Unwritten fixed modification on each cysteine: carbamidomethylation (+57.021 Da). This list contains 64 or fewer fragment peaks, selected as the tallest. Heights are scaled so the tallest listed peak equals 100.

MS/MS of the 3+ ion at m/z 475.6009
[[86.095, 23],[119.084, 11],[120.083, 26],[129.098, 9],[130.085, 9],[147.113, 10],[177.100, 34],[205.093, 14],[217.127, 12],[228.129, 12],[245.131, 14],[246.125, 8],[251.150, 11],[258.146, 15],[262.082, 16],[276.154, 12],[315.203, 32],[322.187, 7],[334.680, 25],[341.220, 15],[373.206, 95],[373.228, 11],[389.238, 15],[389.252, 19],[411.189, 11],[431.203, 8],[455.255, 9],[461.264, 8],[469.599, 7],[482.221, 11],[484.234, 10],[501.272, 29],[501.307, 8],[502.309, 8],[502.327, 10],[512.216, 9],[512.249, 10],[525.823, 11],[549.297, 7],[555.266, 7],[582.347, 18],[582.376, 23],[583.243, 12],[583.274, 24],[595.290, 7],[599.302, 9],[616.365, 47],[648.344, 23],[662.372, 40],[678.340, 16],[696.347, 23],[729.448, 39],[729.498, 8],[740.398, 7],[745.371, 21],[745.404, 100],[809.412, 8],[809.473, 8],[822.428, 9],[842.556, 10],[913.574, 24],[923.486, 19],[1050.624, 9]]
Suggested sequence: TCLHAILNILEK
Conf.: 99%
Alternatives: none close
Theoretical neutral mass: 1423.7857 Da | Cleavages seen: 11 of 11 | Protein match: Nuclear pore complex protein Nup205 (NUP205, Q92621) | Location: 1031-1042 | Species: Homo sapiens
Fragment annotation:
[[86.095, 23] <imm(L/I)>,[119.084, 11] <unassigned>,[120.083, 26] <unassigned>,[129.098, 9] <unassigned>,[130.085, 9] <y1-NH3>,[147.113, 10] <y1>,[177.100, 34] <unassigned>,[205.093, 14] <unassigned>,[217.127, 12] <unassigned>,[228.129, 12] <unassigned>,[245.131, 14] <unassigned>,[246.125, 8] <unassigned>,[251.150, 11] <unassigned>,[258.146, 15] <y2-H2O>,[262.082, 16] <b2>,[276.154, 12] <y2>,[315.203, 32] <unassigned>,[322.187, 7] <int LHA>,[334.680, 25] <unassigned>,[341.220, 15] <int ILN>,[373.206, 95] <unassigned>,[373.228, 11] <unassigned>,[389.238, 15] <y3>,[389.252, 19] <unassigned>,[411.189, 11] <unassigned>,[431.203, 8] <unassigned>,[455.255, 9] <unassigned>,[461.264, 8] <unassigned>,[469.599, 7] <precursor-H2O^3>,[482.221, 11] <unassigned>,[484.234, 10] <unassigned>,[501.272, 29] <unassigned>,[501.307, 8] <unassigned>,[502.309, 8] <unassigned>,[502.327, 10] <y4>,[512.216, 9] <unassigned>,[512.249, 10] <unassigned>,[525.823, 11] <y9^2>,[549.297, 7] <unassigned>,[555.266, 7] <a5>,[582.347, 18] <unassigned>,[582.376, 23] <unassigned>,[583.243, 12] <unassigned>,[583.274, 24] <b5>,[595.290, 7] <unassigned>,[599.302, 9] <unassigned>,[616.365, 47] <y5>,[648.344, 23] <unassigned>,[662.372, 40] <y11^2>,[678.340, 16] <b6-H2O>,[696.347, 23] <b6>,[729.448, 39] <y6>,[729.498, 8] <unassigned>,[740.398, 7] <unassigned>,[745.371, 21] <unassigned>,[745.404, 100] <unassigned>,[809.412, 8] <unassigned>,[809.473, 8] <unassigned>,[822.428, 9] <unassigned>,[842.556, 10] <unassigned>,[913.574, 24] <y8>,[923.486, 19] <b8>,[1050.624, 9] <y9>]

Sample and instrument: The specimen is from Homo sapiens. Proteins were proteolysed with trypsin. The instrument used was TripleTOF 5600.